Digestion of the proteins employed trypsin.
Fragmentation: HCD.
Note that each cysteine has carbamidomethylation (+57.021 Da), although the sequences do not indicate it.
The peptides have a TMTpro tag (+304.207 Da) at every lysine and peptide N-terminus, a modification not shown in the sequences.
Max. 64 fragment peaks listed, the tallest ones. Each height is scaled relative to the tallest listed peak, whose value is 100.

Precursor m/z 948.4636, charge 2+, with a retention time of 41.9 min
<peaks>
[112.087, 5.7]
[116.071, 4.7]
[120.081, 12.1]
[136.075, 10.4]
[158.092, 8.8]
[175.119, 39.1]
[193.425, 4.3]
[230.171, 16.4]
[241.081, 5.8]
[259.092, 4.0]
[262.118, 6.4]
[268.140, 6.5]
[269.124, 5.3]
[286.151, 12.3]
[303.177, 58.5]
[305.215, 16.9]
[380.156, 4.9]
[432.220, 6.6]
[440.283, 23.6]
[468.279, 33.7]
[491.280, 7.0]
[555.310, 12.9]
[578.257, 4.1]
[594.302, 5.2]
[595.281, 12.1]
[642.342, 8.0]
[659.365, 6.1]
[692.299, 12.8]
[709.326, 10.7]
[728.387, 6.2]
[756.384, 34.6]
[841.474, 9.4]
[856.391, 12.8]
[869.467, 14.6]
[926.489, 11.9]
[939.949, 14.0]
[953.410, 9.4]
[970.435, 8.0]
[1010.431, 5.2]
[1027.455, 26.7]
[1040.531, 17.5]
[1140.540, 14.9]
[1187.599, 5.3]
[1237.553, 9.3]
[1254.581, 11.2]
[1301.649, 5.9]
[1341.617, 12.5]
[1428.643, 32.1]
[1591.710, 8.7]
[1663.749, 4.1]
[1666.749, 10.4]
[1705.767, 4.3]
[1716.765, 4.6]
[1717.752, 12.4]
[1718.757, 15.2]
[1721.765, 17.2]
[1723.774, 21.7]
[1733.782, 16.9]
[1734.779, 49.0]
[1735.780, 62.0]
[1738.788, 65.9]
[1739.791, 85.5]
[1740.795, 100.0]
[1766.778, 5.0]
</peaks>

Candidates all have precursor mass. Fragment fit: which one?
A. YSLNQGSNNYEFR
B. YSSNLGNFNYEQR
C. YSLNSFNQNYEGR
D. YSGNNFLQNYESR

Candidate B. Matched b and y ions per candidate: 5 for A, 21 for B, 7 for C and 5 for D.

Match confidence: confident
Fragment annotation:
imm. R-17	112.087
imm. F	120.081
imm. Y	136.075
y1-17	158.092
y1	175.119
internal NF	262.118
y2-17	286.151
y2	303.177
whole tag	305.215
y3	432.220
a1	440.283
b1	468.279
b2	555.310
y4-17	578.257
y4	595.281
b3	642.342
y5-17	692.299
y5	709.326
a4	728.387
b4	756.384
a5	841.474
y6	856.391
b5	869.467
b6	926.489
parent-17(2+)	939.949
y7-17	953.410
y7	970.435
y8-17	1010.431
y8	1027.455
b7	1040.531
y9	1140.540
b8	1187.599
y10-17	1237.553
y10	1254.581
b9	1301.649
y11	1341.617
y12	1428.643